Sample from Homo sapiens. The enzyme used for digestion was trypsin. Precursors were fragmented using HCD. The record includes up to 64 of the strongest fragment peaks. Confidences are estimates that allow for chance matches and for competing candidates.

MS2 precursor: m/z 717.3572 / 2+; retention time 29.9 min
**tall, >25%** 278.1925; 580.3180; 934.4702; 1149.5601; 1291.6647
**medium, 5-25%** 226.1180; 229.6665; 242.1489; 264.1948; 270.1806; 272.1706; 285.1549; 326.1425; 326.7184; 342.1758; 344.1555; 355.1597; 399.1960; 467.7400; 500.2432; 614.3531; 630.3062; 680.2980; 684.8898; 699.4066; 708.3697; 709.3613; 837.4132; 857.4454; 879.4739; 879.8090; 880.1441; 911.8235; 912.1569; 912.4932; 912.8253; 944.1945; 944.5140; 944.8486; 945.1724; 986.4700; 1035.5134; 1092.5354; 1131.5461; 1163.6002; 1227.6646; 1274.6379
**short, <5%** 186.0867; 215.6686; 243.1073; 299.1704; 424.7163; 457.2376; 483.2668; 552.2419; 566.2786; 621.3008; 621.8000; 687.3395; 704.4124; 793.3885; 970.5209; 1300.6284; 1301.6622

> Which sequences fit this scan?
- [+43.0058]-LQGGTPQEPPNPR - 99%

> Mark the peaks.
272.17 y2 +PR
483.27 y4 +PN
580.32 y5 +P
709.36 y6 +E
837.41 y7 +Q
934.47 y8 +P
467.74 y8++
1035.51 y9 +T
1092.54 y10 +G
1149.56 y11 +G
285.15 b2 +[+43.0058]-LQ
342.18 b3 +G
399.20 b4 +G
500.24 b5 +T
1131.55 y11-H2O
566.28 y11-H2O++
630.31 y12-H2O++
186.09 internal QG
226.12 internal PQ
243.11 internal QGG
344.16 internal QGGT
355.16 internal PQE

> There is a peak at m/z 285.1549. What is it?
The ion at m/z 285.1549 is b2, corresponding to the first 2 residues (LQ), charge 1+.

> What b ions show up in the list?
b2, b3, b4 and b5.

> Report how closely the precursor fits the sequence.
The m/z should be 717.3602 in theory, so the error is -4.2 ppm.

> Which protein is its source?
Kinesin light chain 2 (KLC2, Q9H0B6), residues 564 to 576.